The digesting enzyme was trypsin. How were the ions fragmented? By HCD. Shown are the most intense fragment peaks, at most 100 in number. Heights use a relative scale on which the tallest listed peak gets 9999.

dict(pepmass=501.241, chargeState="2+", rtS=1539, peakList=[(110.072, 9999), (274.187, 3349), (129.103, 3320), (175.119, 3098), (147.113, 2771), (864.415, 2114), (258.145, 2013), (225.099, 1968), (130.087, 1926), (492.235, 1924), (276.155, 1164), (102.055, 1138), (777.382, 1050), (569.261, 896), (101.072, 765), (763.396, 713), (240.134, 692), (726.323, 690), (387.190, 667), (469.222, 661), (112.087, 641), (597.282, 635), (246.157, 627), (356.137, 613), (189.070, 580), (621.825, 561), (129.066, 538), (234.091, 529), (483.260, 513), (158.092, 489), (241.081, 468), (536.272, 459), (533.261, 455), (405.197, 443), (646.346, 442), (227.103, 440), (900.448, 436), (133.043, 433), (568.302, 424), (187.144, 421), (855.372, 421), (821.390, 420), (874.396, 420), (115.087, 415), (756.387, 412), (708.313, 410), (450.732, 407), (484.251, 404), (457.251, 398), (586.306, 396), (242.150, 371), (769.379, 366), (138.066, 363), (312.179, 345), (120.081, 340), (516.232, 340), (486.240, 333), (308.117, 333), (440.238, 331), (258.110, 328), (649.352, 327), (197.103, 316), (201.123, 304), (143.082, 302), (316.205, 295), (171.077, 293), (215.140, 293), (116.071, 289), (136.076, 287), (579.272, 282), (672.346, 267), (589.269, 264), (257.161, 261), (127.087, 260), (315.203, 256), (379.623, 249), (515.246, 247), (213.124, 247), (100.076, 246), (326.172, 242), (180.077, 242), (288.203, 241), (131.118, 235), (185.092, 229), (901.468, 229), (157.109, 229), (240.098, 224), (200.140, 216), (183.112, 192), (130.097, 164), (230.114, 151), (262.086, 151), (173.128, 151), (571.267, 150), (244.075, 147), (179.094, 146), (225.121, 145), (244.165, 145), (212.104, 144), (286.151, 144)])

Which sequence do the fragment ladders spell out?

The precursor's neutral mass is 1000.467 Da, given m/z 501.241 and charge 2+.

y series read C-terminus first; origin at water plus a proton (19.018):
y1 147.113: +128.095 = K
y2 276.155: +129.042 = E
y3 405.197: +129.042 = E
y4 533.261: +128.064 = Q
y5 646.346: +113.085 = L/I
y6 777.382: +131.036 = M
y7 864.415: +87.033 = S
From the last y ion to the intact peptide (MH+): 137.06 = H

The b ladder begins at 1.007 (a proton) and is read from the N-terminus:
b2 225.099: +224.092 = a gap that could be H + S
b3 356.137: +131.038 = M
b4 469.222: +113.085 = L/I
b5 597.282: +128.060 = Q
b6 726.323: +129.041 = E
b7 855.372: +129.049 = E
(MH+ - H2O) less the final b ion: 128.09 = K

Answer: the peptide is HSMLQEEK, with calculated mass 1000.465 Da. The ladders do not distinguish L from I.

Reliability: confident, 99%
Peak labels: 101.072 = imm. Q; 102.055 = imm. E; 110.072 = imm. H; 129.103 = y1-H2O; 130.087 = y1-NH3; 147.113 = y1; 197.103 = a2; 225.099 = b2; 230.114 = internal-QE-CO; 240.098 = internal-QE-H2O; 242.150 = internal-LQ; 258.110 = internal-QE; 258.145 = y2-H2O; 276.155 = y2; 356.137 = b3; 387.190 = y3-H2O; 405.197 = y3; 469.222 = b4; 492.235 = parent-H2O^2+; 515.246 = y4-H2O; 516.232 = y4-NH3; 533.261 = y4; 579.272 = b5-H2O; 597.282 = b5; 646.346 = y5; 708.313 = b6-H2O; 726.323 = b6; 777.382 = y6; 855.372 = b7; 864.415 = y7